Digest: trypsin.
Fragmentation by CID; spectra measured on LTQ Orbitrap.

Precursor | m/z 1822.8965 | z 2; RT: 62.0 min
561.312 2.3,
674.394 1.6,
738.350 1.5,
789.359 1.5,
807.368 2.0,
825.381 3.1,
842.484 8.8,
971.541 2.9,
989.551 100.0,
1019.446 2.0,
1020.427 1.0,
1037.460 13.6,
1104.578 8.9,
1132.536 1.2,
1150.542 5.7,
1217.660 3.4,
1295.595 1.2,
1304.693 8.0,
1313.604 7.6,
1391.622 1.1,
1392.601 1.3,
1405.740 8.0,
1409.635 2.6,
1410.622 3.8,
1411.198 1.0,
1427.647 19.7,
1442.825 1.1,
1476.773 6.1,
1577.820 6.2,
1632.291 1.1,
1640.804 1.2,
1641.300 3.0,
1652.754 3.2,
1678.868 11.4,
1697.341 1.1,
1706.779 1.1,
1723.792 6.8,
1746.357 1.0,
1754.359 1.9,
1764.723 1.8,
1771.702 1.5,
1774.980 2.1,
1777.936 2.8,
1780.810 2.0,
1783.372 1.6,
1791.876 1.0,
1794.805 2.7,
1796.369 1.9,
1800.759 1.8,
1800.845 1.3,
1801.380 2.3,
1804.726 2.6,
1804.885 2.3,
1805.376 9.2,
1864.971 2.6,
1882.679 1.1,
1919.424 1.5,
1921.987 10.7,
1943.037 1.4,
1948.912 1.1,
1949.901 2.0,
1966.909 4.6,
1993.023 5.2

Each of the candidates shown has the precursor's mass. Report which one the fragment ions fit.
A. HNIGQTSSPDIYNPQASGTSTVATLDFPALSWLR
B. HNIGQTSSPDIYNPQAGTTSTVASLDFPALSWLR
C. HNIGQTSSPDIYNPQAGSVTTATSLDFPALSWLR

HNIGQTSSPDIYNPQAGSVTTATSLDFPALSWLR, option C. Matched fragment ions of the b and y series: 21 for A, 22 for B and 28 for C.

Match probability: 99%
Fragment ions: 561.31 [y4], 674.39 [y5], 738.35 [b7], 807.37 [b8-H2O], 825.38 [b8], 842.48 [y7], 971.54 [y8-H2O], 989.55 [y8], 1019.45 [b10-H2O], 1020.43 [b10-NH3], 1037.46 [b10], 1104.58 [y9], 1132.54 [b11-H2O], 1150.54 [b11], 1217.66 [y10], 1295.60 [b12-H2O], 1304.69 [y11], 1313.60 [b12], 1405.74 [y12], 1409.64 [b13-H2O], 1410.62 [b13-NH3], 1427.65 [b13], 1476.77 [y13], 1577.82 [y14], 1632.29 [y31-NH3²⁺], 1640.80 [y31²⁺], 1641.30 [y31²⁺ isotope], 1652.75 [b15], 1678.87 [y15], 1697.34 [y32²⁺], 1706.78 [b16-NH3], 1723.79 [b16], 1754.36 [y33²⁺], 1777.94 [y16], 1780.81 [b17], 1864.97 [y17], 1921.99 [y18], 1948.91 [b19-H2O], 1949.90 [b19-NH3], 1966.91 [b19], 1993.02 [y19]